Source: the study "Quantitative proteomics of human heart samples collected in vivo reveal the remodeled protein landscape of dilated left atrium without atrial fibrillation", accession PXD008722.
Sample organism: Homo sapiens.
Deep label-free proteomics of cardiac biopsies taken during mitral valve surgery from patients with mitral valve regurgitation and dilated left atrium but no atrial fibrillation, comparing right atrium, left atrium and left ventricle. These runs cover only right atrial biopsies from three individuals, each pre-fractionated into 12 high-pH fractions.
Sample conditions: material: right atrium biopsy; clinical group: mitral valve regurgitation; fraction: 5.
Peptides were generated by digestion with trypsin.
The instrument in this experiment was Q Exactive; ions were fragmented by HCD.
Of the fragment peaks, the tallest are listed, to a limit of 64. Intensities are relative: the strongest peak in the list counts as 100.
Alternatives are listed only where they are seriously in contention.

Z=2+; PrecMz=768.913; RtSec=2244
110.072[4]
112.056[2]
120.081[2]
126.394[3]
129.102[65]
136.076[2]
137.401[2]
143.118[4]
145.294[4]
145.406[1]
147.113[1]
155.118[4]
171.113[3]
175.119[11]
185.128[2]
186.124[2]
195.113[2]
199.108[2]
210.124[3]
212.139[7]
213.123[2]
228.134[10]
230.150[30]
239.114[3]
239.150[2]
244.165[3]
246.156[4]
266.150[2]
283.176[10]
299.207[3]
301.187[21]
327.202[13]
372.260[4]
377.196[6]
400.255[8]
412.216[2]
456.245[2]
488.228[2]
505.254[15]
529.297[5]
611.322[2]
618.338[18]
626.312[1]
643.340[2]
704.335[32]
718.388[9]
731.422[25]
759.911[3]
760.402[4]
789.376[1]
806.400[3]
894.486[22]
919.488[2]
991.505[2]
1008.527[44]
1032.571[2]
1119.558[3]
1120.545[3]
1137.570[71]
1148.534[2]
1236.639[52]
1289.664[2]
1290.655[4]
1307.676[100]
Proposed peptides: {"TKAVENYLIQMAR": "very strong, 99%"}
PTMs: none | Chemical formula: C67H113N19O20S | Calculated monoisotopic mass: 1535.8130 Da | Intensity explained: 75% | Bond coverage: 12 of 12 | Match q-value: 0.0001
Peak labels:
| m/z | ion |
|---|---|
| 175.119 | y1 |
| 246.156 | y2 |
| 377.196 | y3 |
| 505.254 | y4 |
| 618.338 | y5 |
| 731.422 | y6 |
| 894.486 | y7 |
| 1008.527 | y8 |
| 1137.570 | y9 |
| 1236.639 | y10 |
| 1307.676 | y11 |
| 718.388 | y12²⁺ |
| 230.150 | b2 |
| 301.187 | b3 |
| 400.255 | b4 |
| 529.297 | b5 |
| 643.340 | b6 |
| 806.400 | b7 |
| 919.488 | b8 |
| 1032.571 | b9 |
| 488.228 | y4-NH3 |
| 991.505 | y8-NH3 |
| 1119.558 | y9-H2O |
| 1120.545 | y9-NH3 |
| 1289.664 | y11-H2O |
| 1290.655 | y11-NH3 |
| 212.139 | b2-H2O |
| 213.123 | b2-NH3 |
| 283.176 | b3-H2O |
| 626.312 | b6-NH3 |
| 789.376 | b7-NH3 |
| 372.260 | a4 |
| 759.911 | prec-H2O²⁺ |
| 760.402 | prec-NH3²⁺ |
| 143.118 | AV-CO internal |
| 171.113 | AV internal |
| 299.207 | KAV internal |
| 136.076 | Y immonium |